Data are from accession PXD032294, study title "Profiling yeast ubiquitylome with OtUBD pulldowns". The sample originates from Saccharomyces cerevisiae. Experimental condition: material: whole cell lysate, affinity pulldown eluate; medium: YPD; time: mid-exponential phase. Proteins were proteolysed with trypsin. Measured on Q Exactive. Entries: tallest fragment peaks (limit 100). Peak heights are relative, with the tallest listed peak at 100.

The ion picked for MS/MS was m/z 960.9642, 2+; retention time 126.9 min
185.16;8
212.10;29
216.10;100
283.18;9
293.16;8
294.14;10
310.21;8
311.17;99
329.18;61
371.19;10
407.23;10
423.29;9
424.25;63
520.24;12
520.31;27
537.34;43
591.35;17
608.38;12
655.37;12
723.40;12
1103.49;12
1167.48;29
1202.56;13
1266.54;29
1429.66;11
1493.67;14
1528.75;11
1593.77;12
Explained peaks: 216.10 -> b2; 311.17 -> b3-H2O; 329.18 -> b3; 1266.54 -> y11; 1167.48 -> y10; 1493.67 -> y13; 1202.56 -> y11-CH4SO; 520.24 -> y5; 1528.75 -> y14-CH4SO
Candidate: TNIVNLVEEEM(+15.99)LGSNDK (90%)
PTMs: oxidation on M11
Chemical formula: C79H133N21O32S
Calculated monoisotopic mass: 1919.9146 Da
Share of listed intensity explained: 53%
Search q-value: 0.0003
Protein match: eIF-2-alpha kinase activator GCN1 (GCN1, P33892)
Protein positions: 2373-2389
Organism: Saccharomyces cerevisiae